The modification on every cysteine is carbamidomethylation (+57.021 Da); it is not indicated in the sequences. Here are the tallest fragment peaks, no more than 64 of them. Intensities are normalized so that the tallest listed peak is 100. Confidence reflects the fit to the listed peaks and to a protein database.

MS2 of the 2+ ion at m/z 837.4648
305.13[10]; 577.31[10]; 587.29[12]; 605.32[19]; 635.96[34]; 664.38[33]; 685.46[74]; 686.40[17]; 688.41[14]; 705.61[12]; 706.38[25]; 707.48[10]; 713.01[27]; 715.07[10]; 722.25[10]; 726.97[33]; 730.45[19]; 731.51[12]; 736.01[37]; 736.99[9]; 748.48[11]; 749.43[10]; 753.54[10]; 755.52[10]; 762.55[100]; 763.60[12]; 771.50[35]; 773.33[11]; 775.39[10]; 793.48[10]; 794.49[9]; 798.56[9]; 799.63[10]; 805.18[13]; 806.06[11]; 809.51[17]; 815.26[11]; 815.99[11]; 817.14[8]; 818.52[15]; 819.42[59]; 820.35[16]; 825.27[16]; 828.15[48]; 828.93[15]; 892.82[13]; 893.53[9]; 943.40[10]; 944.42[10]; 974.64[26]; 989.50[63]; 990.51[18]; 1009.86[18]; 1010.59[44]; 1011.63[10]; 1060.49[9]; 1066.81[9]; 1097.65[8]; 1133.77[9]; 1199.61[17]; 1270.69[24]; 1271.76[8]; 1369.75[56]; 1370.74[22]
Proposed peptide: VLNHLSPDLPLAVTAN
Confidence: 99%
Chemical formula: C75H124N20O23
Calculated monoisotopic mass: 1672.9148 Da
Error: +0.1 ppm
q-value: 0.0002
Termini: one end was not made by the enzyme
Order not shown by the fragments: V1-L5, P7-D8, P10-L11
Fragment ions: 305.13 y3; 577.31 b5; 635.96 b12(2+); 664.38 b6; 685.46 y7; 686.40 y7 iso1; 736.01 b14(2+); 771.50 b15(2+); 798.56 y8; 828.15 prec-18(2+); 989.50 b9; 990.51 b9 iso1; 1010.59 y10; 1011.63 y10 iso1; 1097.65 y11; 1199.61 b11; 1270.69 b12; 1271.76 b12 iso1; 1369.75 b13; 1370.74 b13 iso1

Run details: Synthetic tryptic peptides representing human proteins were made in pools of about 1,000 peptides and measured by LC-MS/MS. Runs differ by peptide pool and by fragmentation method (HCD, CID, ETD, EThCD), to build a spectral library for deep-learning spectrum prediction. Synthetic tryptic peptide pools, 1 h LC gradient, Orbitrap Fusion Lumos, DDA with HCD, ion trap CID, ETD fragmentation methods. Conditions of this sample: run type: standard; material: synthetic tryptic peptide pool. MS2 fragmentation method: CID. Fragment tolerance: 0.5 m/z. Source: synthetic peptides.